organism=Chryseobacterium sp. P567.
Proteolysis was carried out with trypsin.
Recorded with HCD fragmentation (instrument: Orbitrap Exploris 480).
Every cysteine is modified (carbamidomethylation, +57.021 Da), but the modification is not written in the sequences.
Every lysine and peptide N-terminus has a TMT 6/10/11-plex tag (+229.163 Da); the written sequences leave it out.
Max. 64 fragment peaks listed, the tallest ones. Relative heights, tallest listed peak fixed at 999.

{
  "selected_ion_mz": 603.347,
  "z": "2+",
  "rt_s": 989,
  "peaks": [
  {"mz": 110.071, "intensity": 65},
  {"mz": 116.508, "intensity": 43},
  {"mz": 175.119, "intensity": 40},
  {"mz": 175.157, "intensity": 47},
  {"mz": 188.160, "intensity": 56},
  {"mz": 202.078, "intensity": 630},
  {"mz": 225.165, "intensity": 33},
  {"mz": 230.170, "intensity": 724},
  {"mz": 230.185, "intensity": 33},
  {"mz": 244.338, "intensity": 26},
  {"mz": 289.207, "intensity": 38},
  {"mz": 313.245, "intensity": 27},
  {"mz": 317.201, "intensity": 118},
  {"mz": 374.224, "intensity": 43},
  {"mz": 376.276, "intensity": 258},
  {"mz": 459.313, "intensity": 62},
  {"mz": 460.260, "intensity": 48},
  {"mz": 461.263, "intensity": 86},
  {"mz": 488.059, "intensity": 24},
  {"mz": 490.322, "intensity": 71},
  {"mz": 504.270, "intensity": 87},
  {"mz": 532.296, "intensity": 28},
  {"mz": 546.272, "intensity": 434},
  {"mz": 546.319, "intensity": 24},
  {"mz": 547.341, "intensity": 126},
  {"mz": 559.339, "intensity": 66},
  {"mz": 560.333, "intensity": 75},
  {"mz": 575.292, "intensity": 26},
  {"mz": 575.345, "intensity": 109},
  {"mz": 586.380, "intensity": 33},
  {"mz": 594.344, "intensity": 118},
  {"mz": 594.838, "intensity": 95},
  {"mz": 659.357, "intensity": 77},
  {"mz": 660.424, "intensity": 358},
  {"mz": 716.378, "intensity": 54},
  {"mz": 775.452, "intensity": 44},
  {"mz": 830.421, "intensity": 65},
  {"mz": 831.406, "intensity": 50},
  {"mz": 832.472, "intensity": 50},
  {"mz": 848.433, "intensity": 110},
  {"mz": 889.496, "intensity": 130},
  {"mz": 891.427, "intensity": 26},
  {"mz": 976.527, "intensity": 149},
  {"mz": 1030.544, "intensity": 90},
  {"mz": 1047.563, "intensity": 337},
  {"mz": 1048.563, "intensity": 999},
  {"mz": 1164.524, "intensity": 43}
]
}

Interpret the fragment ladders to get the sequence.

The neutral mass is 1204.679 Da for the 2+ precursor at m/z 603.347.

Take water plus a proton (19.018) as the start and read the y series from the C-terminus:
y1 376.276: +357.258 = K(+229.16)
y2 490.322: +114.046 = N
y3 547.341: +57.019 = G
y4 660.424: +113.083 = L/I
y5 775.452: +115.028 = D
y6 832.472: +57.020 = G
y7 889.496: +57.024 = G
Taking the last y ion from MH+ leaves 316.19 = S with the terminal +229.16

b series, reading in from the N-terminus, initial value a proton (1.007):
b1 317.201: +316.194 = S with the terminal +229.16
b2 374.224: +57.023 = G
b4 546.272: +172.048 = a gap that could be D + G
b5 659.357: +113.085 = L/I
b6 716.378: +57.021 = G
b7 830.421: +114.043 = N
End of the b ladder to MH+ - H2O: 357.26 = K(+229.16)

It matches SGGDLGNK, which is 1204.682 Da by calculation. The masses do not tell L from I, so that choice is not read from the ladders.

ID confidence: high, 99%
Labelled peaks: tag ion (230.170), a(1) (289.207), b(1) (317.201), b(2) (374.224), y(1) (376.276), y(2) (490.322), b(4) (546.272), y(3) (547.341), precursor-18^2+ (594.344), precursor-17^2+ (594.838), b(5) (659.357), y(4) (660.424), b(6) (716.378), y(5) (775.452), b(7) (830.421), y(6) (832.472), y(7) (889.496)